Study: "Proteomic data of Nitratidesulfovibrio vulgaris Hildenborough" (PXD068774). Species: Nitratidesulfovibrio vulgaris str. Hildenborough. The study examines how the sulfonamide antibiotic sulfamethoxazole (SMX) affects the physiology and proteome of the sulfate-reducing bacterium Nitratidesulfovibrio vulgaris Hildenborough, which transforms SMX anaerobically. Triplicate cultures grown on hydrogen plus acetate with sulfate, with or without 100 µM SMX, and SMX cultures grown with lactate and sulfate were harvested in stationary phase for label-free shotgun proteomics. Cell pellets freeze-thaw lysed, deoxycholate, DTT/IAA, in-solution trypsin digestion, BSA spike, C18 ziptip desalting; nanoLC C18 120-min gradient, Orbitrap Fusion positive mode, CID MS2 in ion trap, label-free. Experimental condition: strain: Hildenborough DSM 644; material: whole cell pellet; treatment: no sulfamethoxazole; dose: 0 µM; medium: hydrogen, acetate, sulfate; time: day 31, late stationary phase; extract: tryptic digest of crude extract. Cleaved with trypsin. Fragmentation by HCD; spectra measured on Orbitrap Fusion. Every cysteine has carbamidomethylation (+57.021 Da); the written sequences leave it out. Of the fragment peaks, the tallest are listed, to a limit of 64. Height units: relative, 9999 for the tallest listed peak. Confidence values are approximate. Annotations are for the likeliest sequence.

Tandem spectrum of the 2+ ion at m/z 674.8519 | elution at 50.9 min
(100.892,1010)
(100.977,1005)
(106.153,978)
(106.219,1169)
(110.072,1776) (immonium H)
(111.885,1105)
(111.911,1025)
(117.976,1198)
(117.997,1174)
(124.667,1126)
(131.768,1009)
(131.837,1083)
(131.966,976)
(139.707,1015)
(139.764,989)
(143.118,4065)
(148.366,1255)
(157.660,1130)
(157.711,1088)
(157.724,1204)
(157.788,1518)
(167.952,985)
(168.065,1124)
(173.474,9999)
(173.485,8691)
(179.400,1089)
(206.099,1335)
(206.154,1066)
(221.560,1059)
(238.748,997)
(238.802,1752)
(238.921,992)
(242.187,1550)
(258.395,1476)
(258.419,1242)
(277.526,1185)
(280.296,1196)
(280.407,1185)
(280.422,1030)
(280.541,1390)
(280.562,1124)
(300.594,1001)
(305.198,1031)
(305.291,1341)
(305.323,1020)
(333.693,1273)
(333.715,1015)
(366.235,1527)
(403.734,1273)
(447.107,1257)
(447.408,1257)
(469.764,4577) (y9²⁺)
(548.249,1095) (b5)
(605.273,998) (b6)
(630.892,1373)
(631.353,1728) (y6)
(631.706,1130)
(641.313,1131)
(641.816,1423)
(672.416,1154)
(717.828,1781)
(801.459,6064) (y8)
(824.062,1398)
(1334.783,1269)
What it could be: {"[-17.0265]-QVEAHGLAASNLR": "90%"}
Modified residues: cyclisation to pyroglutamate on the N-terminus | Molecular formula: C57H93N19O19 | Monoisotopic mass: 1347.6895 Da | Precursor error: -0.2 ppm | Cleavages seen: 4 of 12 | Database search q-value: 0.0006 | Taxon: Nitratidesulfovibrio vulgaris